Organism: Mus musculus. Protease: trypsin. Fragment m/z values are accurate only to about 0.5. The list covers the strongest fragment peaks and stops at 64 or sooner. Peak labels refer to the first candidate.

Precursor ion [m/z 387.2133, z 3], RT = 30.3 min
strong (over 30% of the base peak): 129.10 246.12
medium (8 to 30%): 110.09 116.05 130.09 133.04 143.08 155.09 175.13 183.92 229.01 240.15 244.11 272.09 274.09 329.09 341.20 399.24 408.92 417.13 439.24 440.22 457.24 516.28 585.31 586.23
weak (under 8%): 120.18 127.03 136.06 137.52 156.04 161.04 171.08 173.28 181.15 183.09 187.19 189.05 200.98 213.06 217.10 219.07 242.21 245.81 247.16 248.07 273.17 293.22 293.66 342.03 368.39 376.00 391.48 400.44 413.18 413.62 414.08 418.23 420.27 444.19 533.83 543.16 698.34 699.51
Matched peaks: a1 = 133.04, y1 = 175.13, a2 = 246.12, y2 = 272.09, b2 = 274.09, y5(2+) = 293.22, y3 = 329.09, y4-18 = 439.24, y4-17 = 440.22, y4 = 457.24, y5 = 585.31, y5 13C = 586.23, y6 = 698.34
Proposed sequence: C[Carbamidomethyl]LSTLKQGPR
Assignment confidence: almost certain, 99%
Mods: carbamidomethylation on C1; Explained intensity: 30%; Protein: C-C motif chemokine 6 (Ccl6, P27784); Location: 100-109; Organism: Mus musculus; Stretches of unproven order: C1-L2, S3-T4